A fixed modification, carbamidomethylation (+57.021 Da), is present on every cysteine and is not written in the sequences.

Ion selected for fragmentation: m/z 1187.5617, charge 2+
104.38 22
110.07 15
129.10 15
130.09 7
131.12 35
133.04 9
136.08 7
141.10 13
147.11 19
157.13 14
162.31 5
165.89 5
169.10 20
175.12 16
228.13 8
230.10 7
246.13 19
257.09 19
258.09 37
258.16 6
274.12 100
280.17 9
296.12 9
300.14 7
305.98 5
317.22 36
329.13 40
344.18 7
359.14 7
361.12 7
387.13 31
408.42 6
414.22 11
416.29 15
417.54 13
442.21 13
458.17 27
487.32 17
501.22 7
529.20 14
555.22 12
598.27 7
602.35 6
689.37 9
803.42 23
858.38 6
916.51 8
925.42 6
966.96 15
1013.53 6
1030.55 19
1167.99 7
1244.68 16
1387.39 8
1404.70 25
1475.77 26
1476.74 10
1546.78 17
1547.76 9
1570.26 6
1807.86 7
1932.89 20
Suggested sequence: ICPAPCEAACTLNINSDAVGIK (confident, 99%)
Monoisotopic mass: 2373.1127 Da
Bond coverage: 13 of 21
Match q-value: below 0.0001
Source protein: Pyridine nucleotide-disulfide oxidoreductase (L490_4663, A0ABR4RLT9)
Taxon: Bordetella bronchiseptica
Order taken from the database: I1-C2, P3-A4, P5-E7, T11-L12, N15-S16, G20-I21
Fragment ions:
  147.11 y1
  317.22 y3
  416.29 y4
  487.32 y5
  602.35 y6
  803.42 y8
  916.51 y9
  1030.55 y10
  1244.68 y12
  1404.70 y13
  1546.78 y15
  966.96 y18²⁺
  274.12 b2
  442.21 b4
  129.10 y1-H2O
  130.09 y1-NH3
  1013.53 y10-NH3
  246.13 a2
  414.22 a4
  141.10 PA-CO internal
  169.10 PA internal
  228.13 LN internal
  230.10 CP-CO internal
  258.09 CP internal
  329.13 CPA internal
  361.12 CEA internal
  387.13 PCE internal
  458.17 APCE internal
  555.22 PAPCE internal
  133.04 imm C(cam)

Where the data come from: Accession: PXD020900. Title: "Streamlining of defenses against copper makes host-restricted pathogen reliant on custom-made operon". Organism(s): Bordetella bronchiseptica. Proteins were cut into peptides with trypsin. What were the spectra measured on? Q Exactive.